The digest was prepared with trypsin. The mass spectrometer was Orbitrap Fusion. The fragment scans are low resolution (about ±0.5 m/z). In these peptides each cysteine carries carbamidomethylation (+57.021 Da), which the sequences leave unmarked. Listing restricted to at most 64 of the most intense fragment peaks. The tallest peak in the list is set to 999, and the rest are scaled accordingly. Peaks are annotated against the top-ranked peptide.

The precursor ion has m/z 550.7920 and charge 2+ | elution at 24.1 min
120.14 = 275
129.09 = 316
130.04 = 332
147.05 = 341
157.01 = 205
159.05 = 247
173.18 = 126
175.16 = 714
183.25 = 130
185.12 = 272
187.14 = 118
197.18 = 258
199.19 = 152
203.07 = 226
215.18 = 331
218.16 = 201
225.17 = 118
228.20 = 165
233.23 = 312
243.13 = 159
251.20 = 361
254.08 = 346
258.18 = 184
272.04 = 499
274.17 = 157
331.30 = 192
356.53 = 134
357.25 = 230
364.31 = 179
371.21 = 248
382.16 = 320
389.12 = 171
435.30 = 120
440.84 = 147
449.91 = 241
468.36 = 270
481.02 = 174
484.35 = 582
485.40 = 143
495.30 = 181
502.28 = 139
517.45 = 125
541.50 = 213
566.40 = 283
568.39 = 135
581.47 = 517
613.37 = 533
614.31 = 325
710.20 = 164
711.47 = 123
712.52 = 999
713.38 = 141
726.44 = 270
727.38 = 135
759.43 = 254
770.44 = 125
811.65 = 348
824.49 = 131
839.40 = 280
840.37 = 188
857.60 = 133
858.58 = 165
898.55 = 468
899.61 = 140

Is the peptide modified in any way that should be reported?
Nope.

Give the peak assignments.
y1+ = 147.05, y2+ = 218.16, y3+ = 331.30, y4+ = 468.36, y5+ = 581.47, y6+ = 712.52, y7+ = 811.65, y8+ = 898.55, y8++ = 449.91, b2+ = 203.07, b4+ = 389.12, b7+ = 770.44, y1-H2O+ = 129.09, b2-H2O+ = 185.12, b4-H2O+ = 371.21, b5-H2O+ = 502.28, a2+ = 175.16, y6+ M+1 = 713.38, y8+ M+1 = 899.61

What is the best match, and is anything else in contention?
1) DSSVMLHLAK | confident

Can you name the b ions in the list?
b2, b4 and b7.